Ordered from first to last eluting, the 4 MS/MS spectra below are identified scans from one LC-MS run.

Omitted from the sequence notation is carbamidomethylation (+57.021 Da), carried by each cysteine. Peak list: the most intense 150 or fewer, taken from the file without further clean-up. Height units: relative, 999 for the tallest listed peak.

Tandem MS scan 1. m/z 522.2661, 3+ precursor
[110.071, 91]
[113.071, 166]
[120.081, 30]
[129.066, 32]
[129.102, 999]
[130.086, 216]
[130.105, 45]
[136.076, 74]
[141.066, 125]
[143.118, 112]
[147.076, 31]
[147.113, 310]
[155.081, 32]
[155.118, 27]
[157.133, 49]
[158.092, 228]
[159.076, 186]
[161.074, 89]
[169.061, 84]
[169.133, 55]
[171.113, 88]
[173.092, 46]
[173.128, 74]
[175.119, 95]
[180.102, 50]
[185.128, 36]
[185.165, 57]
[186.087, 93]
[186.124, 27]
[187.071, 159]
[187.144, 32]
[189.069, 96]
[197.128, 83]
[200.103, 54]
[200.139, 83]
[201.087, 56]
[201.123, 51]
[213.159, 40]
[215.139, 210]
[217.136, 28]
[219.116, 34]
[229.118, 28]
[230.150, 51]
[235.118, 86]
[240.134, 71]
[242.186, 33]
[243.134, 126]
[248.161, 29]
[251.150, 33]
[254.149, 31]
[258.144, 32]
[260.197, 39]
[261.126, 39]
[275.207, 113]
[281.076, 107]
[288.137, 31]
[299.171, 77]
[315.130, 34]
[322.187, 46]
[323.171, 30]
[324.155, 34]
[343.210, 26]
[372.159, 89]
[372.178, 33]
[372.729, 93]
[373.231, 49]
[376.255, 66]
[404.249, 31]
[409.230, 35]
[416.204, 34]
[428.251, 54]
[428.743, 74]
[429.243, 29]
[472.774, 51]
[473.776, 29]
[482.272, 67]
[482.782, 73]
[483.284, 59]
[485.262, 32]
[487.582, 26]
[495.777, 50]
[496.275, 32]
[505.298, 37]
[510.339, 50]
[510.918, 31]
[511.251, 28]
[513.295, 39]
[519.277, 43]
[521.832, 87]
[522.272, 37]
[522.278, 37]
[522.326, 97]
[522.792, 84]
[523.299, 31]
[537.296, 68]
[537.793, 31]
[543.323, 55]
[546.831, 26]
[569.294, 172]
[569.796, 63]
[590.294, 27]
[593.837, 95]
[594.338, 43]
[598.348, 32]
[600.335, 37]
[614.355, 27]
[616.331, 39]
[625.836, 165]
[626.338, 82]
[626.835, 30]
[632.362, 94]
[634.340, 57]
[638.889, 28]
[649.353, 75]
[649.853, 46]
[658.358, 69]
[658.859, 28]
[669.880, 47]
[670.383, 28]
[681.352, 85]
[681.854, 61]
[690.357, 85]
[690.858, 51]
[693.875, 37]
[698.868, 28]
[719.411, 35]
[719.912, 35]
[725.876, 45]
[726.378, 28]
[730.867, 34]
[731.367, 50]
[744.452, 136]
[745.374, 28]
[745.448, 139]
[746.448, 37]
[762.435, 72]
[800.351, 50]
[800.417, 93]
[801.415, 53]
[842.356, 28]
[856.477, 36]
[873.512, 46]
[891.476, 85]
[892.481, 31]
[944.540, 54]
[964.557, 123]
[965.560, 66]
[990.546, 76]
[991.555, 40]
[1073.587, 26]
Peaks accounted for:
y1 +K: 147.11
y2 +K: 275.21
y3 +T: 376.26
y4 +E: 505.30
y5 +E: 634.34
y6 +K: 762.44
y7 +E: 891.48
y8 +V: 990.55
y8^2: 495.78
y9^2 +M[Oxidation]: 569.29
y10^2 +I: 625.84
y11^2 +E: 690.36
y12^2 +A: 725.88
b2 +NA: 186.09
b3 +E: 315.13
y1-18: 129.10
y1-17: 130.09
y5-18: 616.33
y9-64: 1073.59
y9-64^2: 537.30
y10-64^2: 593.84
y11-64^2: 658.36
y11-18^2: 681.35
y12-64^2: 693.88
b2-17: 169.06
b5-64: 511.25
a2: 158.09
y1-18+i: 130.11
y8^2+i: 496.28
y9-64^2+i: 537.79
y9^2+i: 569.80
y10-64^2+i: 594.34
y10^2+i: 626.34
y10^2+2i: 626.84
y11-64^2+i: 658.86
y11-18^2+i: 681.85
y11^2+i: 690.86
y12^2+i: 726.38
y7+i: 892.48
y8+i: 991.56
Likeliest peptide: NAEIM[Oxidation]VEKEETKK [99%]
Calculated mass: 1563.7814 Da
Precursor error: -3.2 ppm
From protein: DNA-directed RNA polymerase subunit alpha (rpoA, A3DJK1)
Observed mass: 1563.776 Da
Order not fixed by the main ion series: none

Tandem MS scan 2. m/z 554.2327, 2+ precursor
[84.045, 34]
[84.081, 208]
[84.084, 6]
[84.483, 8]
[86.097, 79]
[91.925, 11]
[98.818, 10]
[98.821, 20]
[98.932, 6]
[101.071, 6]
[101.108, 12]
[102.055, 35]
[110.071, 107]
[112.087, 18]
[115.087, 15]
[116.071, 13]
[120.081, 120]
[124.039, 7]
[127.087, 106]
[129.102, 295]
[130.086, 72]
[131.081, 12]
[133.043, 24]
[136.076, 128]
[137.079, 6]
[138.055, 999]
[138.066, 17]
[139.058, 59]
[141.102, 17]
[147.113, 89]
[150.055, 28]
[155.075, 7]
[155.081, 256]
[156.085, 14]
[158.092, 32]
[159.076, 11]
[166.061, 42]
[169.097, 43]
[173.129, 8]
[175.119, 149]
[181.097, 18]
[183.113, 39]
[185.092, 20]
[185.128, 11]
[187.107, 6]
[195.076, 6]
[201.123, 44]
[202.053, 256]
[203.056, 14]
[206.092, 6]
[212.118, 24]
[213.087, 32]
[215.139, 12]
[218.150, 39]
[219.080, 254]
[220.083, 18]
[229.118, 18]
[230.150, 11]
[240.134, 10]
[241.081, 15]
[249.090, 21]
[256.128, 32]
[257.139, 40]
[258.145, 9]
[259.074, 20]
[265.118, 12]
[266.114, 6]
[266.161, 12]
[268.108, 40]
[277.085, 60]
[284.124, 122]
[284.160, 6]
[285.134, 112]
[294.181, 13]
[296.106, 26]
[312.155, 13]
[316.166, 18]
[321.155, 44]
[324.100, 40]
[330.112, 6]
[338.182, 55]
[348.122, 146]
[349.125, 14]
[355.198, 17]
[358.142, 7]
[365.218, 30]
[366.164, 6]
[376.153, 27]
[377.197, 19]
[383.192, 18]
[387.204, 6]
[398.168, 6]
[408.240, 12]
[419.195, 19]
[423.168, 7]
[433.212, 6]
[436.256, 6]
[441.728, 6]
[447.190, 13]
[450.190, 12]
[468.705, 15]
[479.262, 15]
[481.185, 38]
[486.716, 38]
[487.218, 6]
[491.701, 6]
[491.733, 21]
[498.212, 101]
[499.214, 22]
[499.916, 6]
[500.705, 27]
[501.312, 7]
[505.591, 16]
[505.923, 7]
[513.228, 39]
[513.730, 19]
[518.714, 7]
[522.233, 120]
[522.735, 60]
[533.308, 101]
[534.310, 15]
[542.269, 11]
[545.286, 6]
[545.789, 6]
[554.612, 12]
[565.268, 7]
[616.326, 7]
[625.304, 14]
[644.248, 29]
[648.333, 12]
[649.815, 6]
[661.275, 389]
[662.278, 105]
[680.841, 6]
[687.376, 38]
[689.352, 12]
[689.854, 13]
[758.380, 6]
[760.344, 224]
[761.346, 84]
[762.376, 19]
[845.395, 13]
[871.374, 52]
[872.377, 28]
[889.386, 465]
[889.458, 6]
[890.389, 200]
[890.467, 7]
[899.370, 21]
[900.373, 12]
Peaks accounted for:
y1 +R: 175.12
y2 +Y: 338.18
y3 +C: 498.21
y4 +Y: 661.28
y5 +V: 760.34
y6 +E: 889.39
y7^2 +M[Oxidation]: 518.71
b2 +AM[Oxidation]: 219.08
b3 +E: 348.12
b4 +V: 447.19
y1-17: 158.09
y2-17: 321.16
y3-17: 481.19
y4-17: 644.25
y6-18: 871.37
y7-64^2: 486.72
b2-64: 155.08
b3-64: 284.12
b3-18: 330.11
b4-64: 383.19
a4: 419.20
parent-64^2: 522.23
internal-M[Oxidation]EV-18: 358.14
internal-M[Oxidation]EV: 376.15
internal-VYC: 423.17
E-18 immonium: 84.05
E immonium: 102.06
R-17 immonium: 112.09
C(cam) immonium: 133.04
Y immonium: 136.08
Y immonium+i: 137.08
b2-64+i: 156.09
b2+i: 220.08
b3+i: 349.13
y7-64^2+i: 487.22
y3+i: 499.21
parent-64^2+i: 522.74
y4+i: 662.28
y5+i: 761.35
y6-18+i: 872.38
y6+i: 890.39
Likeliest peptide: AM[Oxidation]EVYCYR [99%]
Calculated mass: 1106.4525 Da
Precursor error: -1.5 ppm
From protein: Acetate kinase (ackA, B5Y7W0)
Observed mass: 1106.451 Da
Order not fixed by the main ion series: none
Probably mixed in: FHKEETKNDPAFAK (3+, m/z 554.61): y1 147.11, y2 218.15, b2 285.13, y3 365.22, y4 436.26, y5 533.31, b4 542.27, y6 648.33, y7 762.38, y8 890.47

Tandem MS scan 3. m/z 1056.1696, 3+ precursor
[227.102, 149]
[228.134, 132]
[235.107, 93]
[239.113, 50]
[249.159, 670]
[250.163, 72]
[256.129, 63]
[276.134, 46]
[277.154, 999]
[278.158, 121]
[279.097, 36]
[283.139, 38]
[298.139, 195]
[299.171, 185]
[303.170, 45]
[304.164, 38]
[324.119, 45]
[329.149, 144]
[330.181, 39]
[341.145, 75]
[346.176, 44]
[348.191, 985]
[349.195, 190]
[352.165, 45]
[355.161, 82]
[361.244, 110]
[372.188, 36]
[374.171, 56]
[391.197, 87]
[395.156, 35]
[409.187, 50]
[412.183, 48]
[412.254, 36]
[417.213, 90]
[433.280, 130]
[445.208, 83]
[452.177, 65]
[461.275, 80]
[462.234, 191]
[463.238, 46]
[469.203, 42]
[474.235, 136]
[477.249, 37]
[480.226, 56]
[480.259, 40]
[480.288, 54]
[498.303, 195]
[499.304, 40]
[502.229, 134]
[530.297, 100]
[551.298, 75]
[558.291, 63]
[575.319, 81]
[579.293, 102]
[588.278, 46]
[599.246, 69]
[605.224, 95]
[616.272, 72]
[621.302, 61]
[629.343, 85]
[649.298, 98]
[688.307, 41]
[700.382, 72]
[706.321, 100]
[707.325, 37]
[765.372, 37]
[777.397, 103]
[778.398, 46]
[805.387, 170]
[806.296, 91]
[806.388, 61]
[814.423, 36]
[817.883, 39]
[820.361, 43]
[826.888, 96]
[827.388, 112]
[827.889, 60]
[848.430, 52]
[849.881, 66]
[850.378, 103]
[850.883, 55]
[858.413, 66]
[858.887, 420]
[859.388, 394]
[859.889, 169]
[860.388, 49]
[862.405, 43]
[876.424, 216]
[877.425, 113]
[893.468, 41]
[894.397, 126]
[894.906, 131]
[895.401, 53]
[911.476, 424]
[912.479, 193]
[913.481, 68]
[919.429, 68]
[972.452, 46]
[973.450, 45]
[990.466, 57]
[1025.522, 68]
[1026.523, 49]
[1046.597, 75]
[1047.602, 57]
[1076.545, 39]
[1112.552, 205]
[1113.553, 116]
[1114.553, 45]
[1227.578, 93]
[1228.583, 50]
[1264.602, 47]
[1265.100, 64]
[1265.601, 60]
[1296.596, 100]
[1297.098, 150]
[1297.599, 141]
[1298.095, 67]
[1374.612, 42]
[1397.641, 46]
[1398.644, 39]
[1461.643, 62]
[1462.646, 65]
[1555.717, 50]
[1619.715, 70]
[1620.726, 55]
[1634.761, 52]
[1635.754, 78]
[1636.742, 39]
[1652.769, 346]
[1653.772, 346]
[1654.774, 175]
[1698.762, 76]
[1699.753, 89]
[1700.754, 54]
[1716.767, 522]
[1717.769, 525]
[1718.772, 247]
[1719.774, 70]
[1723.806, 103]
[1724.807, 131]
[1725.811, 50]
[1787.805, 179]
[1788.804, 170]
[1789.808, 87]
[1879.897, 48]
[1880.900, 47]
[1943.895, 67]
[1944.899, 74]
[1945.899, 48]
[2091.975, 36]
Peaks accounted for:
y3 +TIK: 361.24
y4 +H: 498.30
y5 +M: 629.34
y6 +A: 700.38
y7 +N: 814.42
y8 +P: 911.48
y9 +N: 1025.52
y10 +S: 1112.55
y11 +D: 1227.58
y12 +M[Oxidation]: 1374.61
y13 +S: 1461.64
y15 +GT: 1619.72
y16 +P: 1716.77
y16^2: 858.89
y17 +A: 1787.81
y19 +GV: 1943.90
y19^2: 972.45
y25^2: 1296.60
b2 +LY: 277.15
b3 +A: 348.19
b4 +I: 461.28
b5 +N: 575.32
b10: 1076.55
y4-18: 480.29
y8-18: 893.47
y13-64: 1397.64
y15-64: 1555.72
y16-64: 1652.77
y16-18: 1698.76
y16-17: 1699.75
y16-64^2: 826.89
y16-18^2: 849.88
y16-17^2: 850.38
y17-64: 1723.81
y19-64: 1879.90
y25-64^2: 1264.60
b3-18: 330.18
b5-17: 558.29
a2: 249.16
a4: 433.28
internal-PE: 227.10
internal-IN: 228.13
internal-YA: 235.11
internal-HT: 239.11
internal-PGT: 256.13
internal-AGF: 276.13
internal-PNA: 283.14
internal-PEA: 298.14
internal-AIN: 299.17
internal-FGV: 304.16
internal-NPE: 341.15
internal-GFF: 352.17
internal-PEAG: 355.16
internal-GFFG: 409.19
internal-NPEA: 412.18
internal-YAIN: 462.23
internal-PEAGF: 502.23
internal-PGTSM[Oxidation]D: 605.22
internal-PEAGFF: 649.30
a2+i: 250.16
b2+i: 278.16
b3+i: 349.20
internal-YAIN+i: 463.24
y4+i: 499.30
y16-64^2+i: 827.39
y16-64^2+2i: 827.89
y16-17^2+i: 850.88
y16^2+i: 859.39
y16^2+2i: 859.89
y16^2+3i: 860.39
y8+i: 912.48
y8+2i: 913.48
y9+i: 1026.52
y10+i: 1113.55
y10+2i: 1114.55
y11+i: 1228.58
y25-64^2+i: 1265.10
y25-64^2+2i: 1265.60
y25^2+i: 1297.10
y25^2+2i: 1297.60
y25^2+3i: 1298.10
y13-64+i: 1398.64
y13+i: 1462.65
y15+i: 1620.73
y16-64+i: 1653.77
y16-64+2i: 1654.77
y16-17+i: 1700.75
y16+i: 1717.77
y16+2i: 1718.77
y16+3i: 1719.77
y17-64+i: 1724.81
y17-64+2i: 1725.81
y17+i: 1788.80
y17+2i: 1789.81
y19-64+i: 1880.90
y19+i: 1944.90
y19+2i: 1945.90
Likeliest peptide: LYAINPEAGFFGVAPGTSM[Oxidation]DSNPNAMHTIK [99%]
Calculated mass: 3165.4900 Da
Precursor error: -0.9 ppm
From protein: Phosphoenolpyruvate carboxykinase [GTP] (pckG, A3DJE3)
Observed mass: 3165.487 Da
Order not fixed by the main ion series: L1-Y2, P6-F10, G12-V13, G16-T17, T28-K30

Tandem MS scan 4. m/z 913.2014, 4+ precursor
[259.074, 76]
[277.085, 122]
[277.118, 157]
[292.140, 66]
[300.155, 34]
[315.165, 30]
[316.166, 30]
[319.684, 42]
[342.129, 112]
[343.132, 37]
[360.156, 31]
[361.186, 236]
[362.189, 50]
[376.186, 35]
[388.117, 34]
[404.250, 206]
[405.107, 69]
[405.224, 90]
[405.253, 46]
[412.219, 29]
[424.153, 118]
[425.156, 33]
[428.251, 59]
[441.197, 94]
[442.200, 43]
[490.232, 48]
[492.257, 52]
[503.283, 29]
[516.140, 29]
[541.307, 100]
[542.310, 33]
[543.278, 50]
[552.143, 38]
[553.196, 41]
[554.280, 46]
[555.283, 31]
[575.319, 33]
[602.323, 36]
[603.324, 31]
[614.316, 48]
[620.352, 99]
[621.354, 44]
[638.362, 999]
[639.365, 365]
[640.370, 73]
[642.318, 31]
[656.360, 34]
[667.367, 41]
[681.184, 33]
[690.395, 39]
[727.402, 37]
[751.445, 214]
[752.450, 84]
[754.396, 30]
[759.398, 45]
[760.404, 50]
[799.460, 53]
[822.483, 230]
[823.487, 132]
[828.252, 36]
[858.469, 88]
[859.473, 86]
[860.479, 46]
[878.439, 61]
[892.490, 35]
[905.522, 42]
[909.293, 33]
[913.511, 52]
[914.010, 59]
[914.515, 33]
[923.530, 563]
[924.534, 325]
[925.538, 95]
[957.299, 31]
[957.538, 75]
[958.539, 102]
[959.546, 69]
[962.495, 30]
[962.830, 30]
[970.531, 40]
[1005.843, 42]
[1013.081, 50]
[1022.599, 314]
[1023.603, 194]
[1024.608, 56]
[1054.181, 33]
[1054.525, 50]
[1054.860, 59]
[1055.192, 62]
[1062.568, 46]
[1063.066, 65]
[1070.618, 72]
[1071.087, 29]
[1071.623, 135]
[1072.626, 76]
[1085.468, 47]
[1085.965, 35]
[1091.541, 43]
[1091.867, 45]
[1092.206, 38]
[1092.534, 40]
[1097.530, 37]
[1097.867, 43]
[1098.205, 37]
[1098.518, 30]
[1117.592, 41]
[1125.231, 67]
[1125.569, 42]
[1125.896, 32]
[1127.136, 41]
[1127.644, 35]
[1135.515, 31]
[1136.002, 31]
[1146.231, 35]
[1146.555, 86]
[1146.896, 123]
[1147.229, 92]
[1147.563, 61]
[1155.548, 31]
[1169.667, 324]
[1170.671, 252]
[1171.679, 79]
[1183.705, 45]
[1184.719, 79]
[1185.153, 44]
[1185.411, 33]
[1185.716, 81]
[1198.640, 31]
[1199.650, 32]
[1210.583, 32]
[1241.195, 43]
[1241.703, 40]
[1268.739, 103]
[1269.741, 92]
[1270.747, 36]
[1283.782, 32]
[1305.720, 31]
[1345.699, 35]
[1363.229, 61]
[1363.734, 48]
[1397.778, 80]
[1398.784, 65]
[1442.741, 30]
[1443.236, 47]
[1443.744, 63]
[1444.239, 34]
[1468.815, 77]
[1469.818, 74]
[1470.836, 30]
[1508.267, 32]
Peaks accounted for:
y4: 404.25
y5 +H: 541.31
y6 +P: 638.36
y6^2: 319.68
y7 +L: 751.45
y8 +A: 822.48
y9 +T: 923.53
y10 +V: 1022.60
y11 +F: 1169.67
y12 +V: 1268.74
y13 +E: 1397.78
y14 +A: 1468.82
y26^2: 1442.74
y28^3 +M[Oxidation]E: 1054.18
y30^3 +FE: 1146.23
b3 +NVF: 361.19
b4 +E: 490.23
y6-18: 620.35
y9-18: 905.52
internal-EM[Oxidation]-18: 259.07
internal-EM[Oxidation]: 277.09
internal-FE: 277.12
internal-PHG: 292.14
internal-IAD: 300.16
internal-ADK: 315.17
internal-VFE: 376.19
internal-ECD: 405.11
internal-LPHG: 405.22
internal-FEM[Oxidation]: 424.15
internal-DKIA: 428.25
internal-PHGIS: 492.26
internal-M[Oxidation]ECD: 552.14
internal-FEM[Oxidation]E: 553.20
b3+i: 362.19
y4+i: 405.25
internal-FEM[Oxidation]+i: 425.16
y5+i: 542.31
y6-18+i: 621.35
y6+i: 639.37
y6+2i: 640.37
y7+i: 752.45
y8+i: 823.49
y9+i: 924.53
y9+2i: 925.54
y10+i: 1023.60
y10+2i: 1024.61
y28^3+i: 1054.53
y28^3+2i: 1054.86
y28^3+3i: 1055.19
y11+i: 1170.67
y11+2i: 1171.68
y12+i: 1269.74
y12+2i: 1270.75
y13+i: 1398.78
y26^2+i: 1443.24
y26^2+2i: 1443.74
y26^2+3i: 1444.24
y14+i: 1469.82
Likeliest peptide: NVFEM[Oxidation]ECDELDIDKIADKAEVFVTALPHGISK [90%]
Calculated mass: 3648.7692 Da
Precursor error: +2.0 ppm
From protein: N-acetyl-gamma-glutamyl-phosphate reductase (argC, A3DGK5)
Observed mass: 3648.776 Da
Order not fixed by the main ion series: N1-V2, M5-E6, C7-K18, G29-K32
Probably mixed in: LSPDEVLLVVNAANIEK (2+, m/z 912.51): y4 503.28, b7 754.40, y7 759.40, y8 858.47, y9 957.54, y10 1070.62, y11 1183.71

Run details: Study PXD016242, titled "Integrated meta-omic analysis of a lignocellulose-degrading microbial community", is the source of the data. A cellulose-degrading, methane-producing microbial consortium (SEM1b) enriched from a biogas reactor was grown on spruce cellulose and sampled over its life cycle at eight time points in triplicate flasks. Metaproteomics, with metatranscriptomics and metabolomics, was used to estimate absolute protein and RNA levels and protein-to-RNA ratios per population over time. The sample: organism: SEM1b microbial consortium (Ruminiclostridium thermocellum, Coprothermobacter proteolyticus, Methanothermobacter thermautotrophicus and others); material: cells from culture; medium: spruce cellulose medium; time: 13 h. Proteins were proteolysed with trypsin. Data were collected with HCD fragmentation on Q Exactive.